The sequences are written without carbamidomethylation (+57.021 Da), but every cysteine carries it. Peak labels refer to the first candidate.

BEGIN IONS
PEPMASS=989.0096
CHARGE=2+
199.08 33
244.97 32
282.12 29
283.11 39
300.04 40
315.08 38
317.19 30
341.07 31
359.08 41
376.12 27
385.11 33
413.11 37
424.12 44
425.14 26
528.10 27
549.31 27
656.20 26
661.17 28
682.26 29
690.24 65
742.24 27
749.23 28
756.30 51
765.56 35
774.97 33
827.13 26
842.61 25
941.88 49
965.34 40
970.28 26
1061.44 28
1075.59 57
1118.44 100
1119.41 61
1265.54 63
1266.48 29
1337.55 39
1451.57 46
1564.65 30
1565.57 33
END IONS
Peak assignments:
b2: 199.08
b3-H2O: 282.12
b3: 300.04
y3: 317.19
a4: 385.11
b4: 413.11
y6: 690.24
y11: 1061.44
y12: 1118.44
y12+i: 1119.41
y13: 1265.54
y13+i: 1266.48
y15: 1451.57
y16: 1564.65
y16+i: 1565.57
Peptide candidates: {"TPTILDAFGGGGSIPFEAAR": 0.90}
Modifications: none | Calculated mass: 1976.0003 Da | Backbone bonds with an ion: 9 of 19 | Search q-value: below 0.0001

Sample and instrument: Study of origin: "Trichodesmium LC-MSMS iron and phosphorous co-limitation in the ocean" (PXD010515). Sample source (organism): Trichodesmium erythraeum IMS101. Sample details: strain: IMS101. The protease here was trypsin. Recorded on Orbitrap Fusion. MS2 resolution: low (0.5 m/z tolerance).